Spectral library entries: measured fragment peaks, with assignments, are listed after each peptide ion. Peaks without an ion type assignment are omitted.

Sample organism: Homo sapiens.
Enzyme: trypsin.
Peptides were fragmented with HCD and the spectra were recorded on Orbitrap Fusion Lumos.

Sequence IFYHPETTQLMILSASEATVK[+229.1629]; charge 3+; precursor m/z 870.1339
110.07	28	imm(H)
120.08	38	imm(F)
136.08	24	imm(Y)
230.17	100	intact tag
376.28	90	y1
475.34	33	y2
559.26	23	b9(2+)
576.39	38	y3
647.43	31	y4
845.50	14	y6-H2O
863.50	34	y6
1021.57	19	y8
1117.53	48	b9
1134.65	14	y9
1230.61	50	b10
1361.64	43	b11
Probability: 0.99

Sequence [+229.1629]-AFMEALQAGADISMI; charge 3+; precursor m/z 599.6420
120.08	9	imm(F)
132.10	15	y1
191.08	5	int SM-CO
200.10	8	int QA
201.12	10	int IS
219.08	3	int SM
229.12	3	int DI
230.17	12	intact tag
242.15	7	int LQ
244.09	13	int GAD
257.12	3	int QAG
263.14	11	y2
301.21	6	b1
315.13	13	int AGAD
448.28	15	b2
579.32	19	b3
680.37	5	a4
708.36	60	b4
751.40	9	a5
779.40	100	b5
892.48	37	b6
1020.54	17	b7
1091.58	5	b8
1092.58	6	b8 iso1
1334.66	6	b11
1335.66	7	b11 iso1
Probability: 0.99

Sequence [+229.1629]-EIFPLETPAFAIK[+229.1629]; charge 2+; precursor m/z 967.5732
120.08	39	imm(F)
230.17	100	intact tag
331.22	20	a1
359.21	63	b1
376.28	66	y1
444.30	26	a2
472.30	74	b2
489.36	19	y2
560.40	26	y3
591.37	13	a3
619.36	81	b3
707.46	12	y4
829.50	17	b5
875.55	55	y6
958.54	33	b6
1059.60	33	b7
1105.63	12	y8
1315.78	58	y10
1462.84	16	y11
Probability: 0.99

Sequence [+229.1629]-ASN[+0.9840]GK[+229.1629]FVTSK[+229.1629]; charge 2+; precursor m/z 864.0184
230.17	64	intact tag
273.21	8	a1
301.21	13	b1
376.28	18	y1
388.24	5	b2
463.31	16	y2
503.27	53	b3
532.81	4	b6(2+)
564.36	24	y3
582.34	8	b7(2+)
612.89	100	y7(2+)
663.42	13	y4
670.40	7	y8(2+)
676.38	4	b9(2+)
713.92	14	y9(2+)
810.49	21	y5
855.01	40	precursor-H2O(2+)
889.55	7	a5
917.54	16	b5
1036.62	7	a6
1064.61	18	b6
1135.69	7	a7
1163.68	19	b7
1224.77	42	y7
1339.80	5	y8
1351.76	8	b9
1426.83	12	y9
Probability: 0.99